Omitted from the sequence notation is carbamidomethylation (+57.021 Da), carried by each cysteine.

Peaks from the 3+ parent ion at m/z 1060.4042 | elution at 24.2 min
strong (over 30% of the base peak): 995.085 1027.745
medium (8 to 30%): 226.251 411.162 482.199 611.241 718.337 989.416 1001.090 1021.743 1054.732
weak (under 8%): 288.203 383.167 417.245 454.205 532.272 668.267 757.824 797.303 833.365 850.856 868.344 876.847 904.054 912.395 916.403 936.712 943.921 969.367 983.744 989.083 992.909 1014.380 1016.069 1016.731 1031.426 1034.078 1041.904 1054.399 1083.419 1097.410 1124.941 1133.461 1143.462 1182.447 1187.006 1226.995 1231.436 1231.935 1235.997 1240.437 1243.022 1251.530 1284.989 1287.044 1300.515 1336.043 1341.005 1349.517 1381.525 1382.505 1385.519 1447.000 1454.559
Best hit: SGEHAEGEANDS[Phospho]QSGEKKEDT[Phospho]DGEDEIR
How sure: tentative
Close rivals: SGEHAEGEANDSQS[Phospho]GEKKEDT[Phospho]DGEDEIR [tentative]
Positional isomers that this scan does not fully resolve.
Source protein: Probable disease resistance protein At5g45510 (At5g45510, Q8VZC7); Protein's organism: Arabidopsis thaliana; Precursor neutral mass: 3178.191 Da
Peak annotations, assuming the first:
  288.20 y2
  417.25 y3
  532.27 y4
  718.34 y6
  833.37 y7
  1014.38 y8
  757.82 y12^2
  850.86 y14^2
  1041.90 y17^2
  1284.99 y22^2
  1349.52 y23^2
  969.37 y25^3
  411.16 b4
  482.20 b5
  611.24 b6
  668.27 b7
  797.30 b8
  868.34 b9
  1097.41 b11
  1083.42 b20^2
  1231.44 b22^2
  916.40 y8-H3PO4
  1031.43 y9-H3PO4
  1240.44 y10-H2O
  992.91 y17-H3PO4^2
  1236.00 y22-H3PO4^2
  1300.52 y23-H3PO4^2
  1341.01 y23-NH3^2
  1336.04 y24-H3PO4^2
  1381.53 b14-H3PO4
  912.40 b18-H3PO4^2
  1124.94 b21-H3PO4^2
  1182.45 b22-H3PO4^2
  383.17 a4
  454.21 a5
  1027.75 parent-H3PO4^3
  1054.40 parent-H2O^3
  1054.73 parent-NH3^3
  1231.94 b22^2 M+1

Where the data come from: organism=Arabidopsis thaliana. Recorded for this sample: strain: Col-0; genotype: wild type; material: root; treatment: abscisic acid (ABA); dose: 50 µM; time: 0 min; extract: phosphopeptide enrichment (HAMMOC). The protein sample was treated with trypsin for digestion. MS2 spectra: HCD, acquired on Q Exactive.